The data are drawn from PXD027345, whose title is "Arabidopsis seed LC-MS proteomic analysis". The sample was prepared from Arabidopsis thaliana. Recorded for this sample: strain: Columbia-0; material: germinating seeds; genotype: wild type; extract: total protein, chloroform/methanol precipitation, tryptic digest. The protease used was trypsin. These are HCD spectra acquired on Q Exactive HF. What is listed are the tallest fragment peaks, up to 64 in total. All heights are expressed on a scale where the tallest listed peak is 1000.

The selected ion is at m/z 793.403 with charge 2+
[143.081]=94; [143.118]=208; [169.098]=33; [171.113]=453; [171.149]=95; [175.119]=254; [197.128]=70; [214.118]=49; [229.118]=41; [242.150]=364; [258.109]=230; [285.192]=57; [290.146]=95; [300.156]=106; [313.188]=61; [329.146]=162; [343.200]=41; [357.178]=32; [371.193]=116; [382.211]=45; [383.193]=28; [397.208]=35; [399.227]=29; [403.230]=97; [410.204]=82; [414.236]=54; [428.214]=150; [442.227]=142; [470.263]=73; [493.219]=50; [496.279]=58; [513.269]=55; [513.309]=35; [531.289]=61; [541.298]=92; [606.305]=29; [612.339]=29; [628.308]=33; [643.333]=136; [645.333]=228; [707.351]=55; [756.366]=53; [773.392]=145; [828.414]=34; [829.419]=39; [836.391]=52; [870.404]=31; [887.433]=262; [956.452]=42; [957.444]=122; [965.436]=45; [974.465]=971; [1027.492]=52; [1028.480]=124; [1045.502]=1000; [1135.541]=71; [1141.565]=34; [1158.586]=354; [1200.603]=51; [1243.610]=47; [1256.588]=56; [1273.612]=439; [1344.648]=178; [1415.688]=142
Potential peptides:
1) VAAADLASNQNQLDR, firm
Modified residues: none
Theoretical neutral mass: 1584.7856 Da
Cleavages seen: 13 of 14
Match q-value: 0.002
Source protein: 12S seed storage protein CRB (CRB, P15456)
Stretches of unproven order: V1-A2
Peak assignments:
* 175.119 = y1
* 290.146 = y2
* 403.230 = y3
* 531.289 = y4
* 645.333 = y5
* 773.392 = y6
* 887.433 = y7
* 974.465 = y8
* 1045.502 = y9
* 1158.586 = y10
* 1273.612 = y11
* 1344.648 = y12
* 1415.688 = y13
* 171.113 = b2
* 242.150 = b3
* 313.188 = b4
* 428.214 = b5
* 541.298 = b6
* 612.339 = b7
* 628.308 = y5-NH3
* 756.366 = y6-NH3
* 870.404 = y7-NH3
* 956.452 = y8-H2O
* 957.444 = y8-NH3
* 1027.492 = y9-H2O
* 1028.480 = y9-NH3
* 1141.565 = y10-NH3
* 1256.588 = y11-NH3
* 410.204 = b5-H2O
* 143.118 = a2
* 285.192 = a4
* 143.081 = internal-AA
* 214.118 = internal-AAA
* 229.118 = internal-DL
* 258.109 = internal-AAD
* 300.156 = internal-ADL
* 329.146 = internal-AAAD
* 357.178 = internal-QLD
* 371.193 = internal-AADL